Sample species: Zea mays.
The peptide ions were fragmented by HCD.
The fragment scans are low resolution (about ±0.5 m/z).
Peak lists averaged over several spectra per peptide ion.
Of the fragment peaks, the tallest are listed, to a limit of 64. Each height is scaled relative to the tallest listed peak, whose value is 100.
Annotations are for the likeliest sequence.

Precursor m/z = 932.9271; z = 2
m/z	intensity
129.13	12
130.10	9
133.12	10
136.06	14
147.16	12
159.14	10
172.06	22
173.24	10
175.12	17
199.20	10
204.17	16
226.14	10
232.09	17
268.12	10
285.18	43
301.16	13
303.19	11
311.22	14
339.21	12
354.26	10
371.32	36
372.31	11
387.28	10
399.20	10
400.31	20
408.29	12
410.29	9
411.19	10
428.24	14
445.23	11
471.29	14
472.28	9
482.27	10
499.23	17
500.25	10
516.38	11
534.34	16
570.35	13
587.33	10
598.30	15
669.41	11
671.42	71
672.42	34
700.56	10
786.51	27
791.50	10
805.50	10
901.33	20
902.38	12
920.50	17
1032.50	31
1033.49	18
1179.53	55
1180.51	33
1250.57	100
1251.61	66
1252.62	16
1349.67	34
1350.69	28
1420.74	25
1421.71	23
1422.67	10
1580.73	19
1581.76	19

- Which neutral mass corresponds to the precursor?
  The calculation (m/z − 1.00728) × 2 returns 1863.840 Da.

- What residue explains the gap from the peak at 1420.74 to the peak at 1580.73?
  Gap: 159.99 | Match: cysteine (C) with carbamidomethylation | Residue mass: 160.03

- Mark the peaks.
  136.06 -> Y immonium, 172.06 -> b2+, 175.12 -> y1+, 268.12 -> b3-NH3+, 285.18 -> b3+, 354.26 -> y3-NH3+, 371.32 -> y3+, 372.31 -> y3+ isotope, 428.24 -> b4-NH3+, 445.23 -> b4+, 499.23 -> b5-NH3+, 516.38 -> b5+ or y4-H2O+, 534.34 -> y4+, 587.33 -> a6+, 598.30 -> b6-NH3+, 669.41 -> b7-NH3+, 671.42 -> y5+, 672.42 -> y5+ isotope, 786.51 -> y6+, 901.33 -> y7+, 902.38 -> y7+ isotope, 1032.50 -> y8+, 1033.49 -> y8+ isotope, 1179.53 -> y9+, 1180.51 -> y9+ isotope, 1250.57 -> y10+, 1251.61 -> y10+ isotope, 1349.67 -> y11+, 1350.69 -> y11+ isotope, 1420.74 -> y12+, 1421.71 -> y12+ isotope, 1580.73 -> y13+, 1581.76 -> y13+ isotope

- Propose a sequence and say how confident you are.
    NGLC[Carbamidomethyl]AVAFMDDHYPVR - 99%

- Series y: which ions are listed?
  y1, y3, y4, y5, y6, y7, y8, y9, y10, y11, y12 and y13.

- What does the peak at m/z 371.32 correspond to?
  That peak, m/z 371.32, is y3+: the last 3 residues (PVR), charge 1+.

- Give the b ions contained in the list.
  b2, b3 and b4.

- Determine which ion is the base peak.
  You are looking at y10+ at m/z 1250.57, which corresponds to the last 10 residues (AFMDDHYPVR), charge 1+.